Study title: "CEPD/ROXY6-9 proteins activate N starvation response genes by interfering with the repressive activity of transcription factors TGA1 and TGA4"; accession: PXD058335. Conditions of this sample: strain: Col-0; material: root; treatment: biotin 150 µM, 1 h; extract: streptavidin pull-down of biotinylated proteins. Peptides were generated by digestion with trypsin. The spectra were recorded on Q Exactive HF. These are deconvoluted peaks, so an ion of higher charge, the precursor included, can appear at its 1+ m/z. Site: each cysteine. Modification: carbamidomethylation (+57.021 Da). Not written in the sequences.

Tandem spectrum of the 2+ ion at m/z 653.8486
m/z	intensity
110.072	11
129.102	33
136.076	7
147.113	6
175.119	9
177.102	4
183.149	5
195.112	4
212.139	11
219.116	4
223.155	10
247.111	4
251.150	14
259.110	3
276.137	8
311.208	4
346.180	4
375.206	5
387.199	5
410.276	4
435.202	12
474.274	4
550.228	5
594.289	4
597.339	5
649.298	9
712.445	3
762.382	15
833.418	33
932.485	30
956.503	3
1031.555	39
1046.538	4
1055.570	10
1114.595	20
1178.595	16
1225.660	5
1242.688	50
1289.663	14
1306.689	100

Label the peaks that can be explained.
175.119: y1 +R
435.202: y3 +ME
550.228: y4 +D
649.298: y5 +V
762.382: y6 +L
833.418: y7 +A
932.485: y8 +V
1031.555: y9 +V
1178.595: y10 +M(+15.99)
276.137: b2 +KM(+15.99)
375.206: b3 +V
474.274: b4 +V
1114.595: y10-CH4SO
212.139: b2-CH4SO
259.110: b2-NH3
311.208: b3-CH4SO
410.276: b4-CH4SO
1306.689: prec
346.180: internal-M(+15.99)VV

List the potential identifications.
KM(+15.99)VVALVDMER
Assignment confidence: very high

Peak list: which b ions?
b2, b3 and b4.

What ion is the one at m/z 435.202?
m/z 435.202 is labelled y3, which refers to the last 3 residues (MER), charge 1+.

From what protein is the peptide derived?
Dynamin-2A (DRP2A, Q9SE83), residues 477 to 487; number of other genes with the same peptide: 7.